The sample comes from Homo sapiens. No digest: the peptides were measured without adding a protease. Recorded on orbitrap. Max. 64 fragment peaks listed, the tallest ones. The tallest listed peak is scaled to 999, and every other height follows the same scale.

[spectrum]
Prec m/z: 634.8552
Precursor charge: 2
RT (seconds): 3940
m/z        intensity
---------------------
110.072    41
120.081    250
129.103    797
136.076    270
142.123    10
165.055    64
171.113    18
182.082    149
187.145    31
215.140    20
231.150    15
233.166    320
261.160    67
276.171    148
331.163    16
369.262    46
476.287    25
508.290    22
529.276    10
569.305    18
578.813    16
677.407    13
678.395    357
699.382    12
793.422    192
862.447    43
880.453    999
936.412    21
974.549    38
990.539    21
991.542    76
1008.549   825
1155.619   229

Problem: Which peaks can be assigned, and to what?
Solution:
y1	182.082
y4	508.290
y6	678.395
y7	793.422
y8	880.453
y9	1008.549
y10	1155.619
b2	261.160
b4	476.287
b9	974.549
y8-H2O	862.447
y9-H2O	990.539
y10-H2O^2	569.305
a2	233.166
int GL	171.113
int FK	276.171
int KSD	331.163
imm. F	120.081
imm. Y	136.076

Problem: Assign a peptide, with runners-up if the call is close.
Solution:
1) IFKSDGLRGLY: confident, 99%

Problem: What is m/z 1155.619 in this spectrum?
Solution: The identity of the m/z 1155.619 peak is y10: the last 10 residues (FKSDGLRGLY), charge 1+.

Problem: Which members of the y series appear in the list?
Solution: y1, y4, y6, y7, y8, y9 and y10.